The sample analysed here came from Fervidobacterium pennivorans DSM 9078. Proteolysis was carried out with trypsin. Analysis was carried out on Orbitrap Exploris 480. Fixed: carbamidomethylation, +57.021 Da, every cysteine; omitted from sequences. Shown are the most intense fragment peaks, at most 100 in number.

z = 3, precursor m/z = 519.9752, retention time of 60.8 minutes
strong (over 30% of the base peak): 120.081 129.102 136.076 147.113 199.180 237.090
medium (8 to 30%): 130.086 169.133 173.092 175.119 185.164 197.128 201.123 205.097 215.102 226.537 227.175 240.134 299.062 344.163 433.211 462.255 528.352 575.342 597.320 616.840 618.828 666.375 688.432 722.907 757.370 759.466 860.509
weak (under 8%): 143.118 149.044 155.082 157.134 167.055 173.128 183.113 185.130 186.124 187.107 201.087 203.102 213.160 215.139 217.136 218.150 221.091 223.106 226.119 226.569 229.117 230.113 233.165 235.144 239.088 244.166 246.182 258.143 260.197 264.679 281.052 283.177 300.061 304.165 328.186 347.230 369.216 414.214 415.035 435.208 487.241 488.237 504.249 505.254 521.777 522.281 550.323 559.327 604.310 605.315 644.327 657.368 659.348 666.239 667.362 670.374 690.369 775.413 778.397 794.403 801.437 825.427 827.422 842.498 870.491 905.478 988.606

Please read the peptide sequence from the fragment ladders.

Neutral mass 1556.904 Da (precursor m/z 519.9752, 3+).

The y-ion series, read from the C-terminus, with a start of 19.018 (water plus a proton):
y1 147.113: +128.095 = K
y2 246.182: +99.069 = V
y3 347.230: +101.048 = T
y4 462.255: +115.025 = D
y5 575.342: +113.087 = L/I
y6 688.432: +113.090 = L/I
y7 759.466: +71.034 = A
y8 860.509: +101.043 = T
y9 988.606: +128.097 = K
MH+ minus the last y ion: 569.31 = residues not identified by this step

b ions, from the N-terminus, starting at a proton (1.007):
b2 227.175: +226.168 = a mass that would fit L/I + L/I
b(n) 870.491: +643.316 = residues not identified by this step

Given the precursor mass, the b ion at 227.175 and the y ion at 988.606 break bonds that are 343.14 apart: residues not identified by this step

Result: <gap 226.168><gap 343.14>KTALLDTVK, incomplete where a mass is shown. L is written for L/I.

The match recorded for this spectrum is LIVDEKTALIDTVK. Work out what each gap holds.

226.168: LI, 226.168 by calculation
343.14: VDE, 343.138 by calculation
Whole peptide: calculated 1556.903 Da, measured 1556.904.

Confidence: 0.99
Assigned peaks:
129.102 → y(1)-H2O
130.086 → y(1)-NH3
147.113 → y(1)
199.180 → a(2)
227.175 → b(2)
246.182 → y(2)
328.186 → internal IVD
347.230 → y(3)
462.255 → y(4)
550.323 → y(10)-H2O^2
559.327 → y(10)^2
575.342 → y(5)
616.840 → y(11)^2
657.368 → y(12)-H2O^2
666.375 → y(12)^2
688.432 → y(6)
759.466 → y(7)
842.498 → y(8)-H2O
860.509 → y(8)
870.491 → b(8)
988.606 → y(9)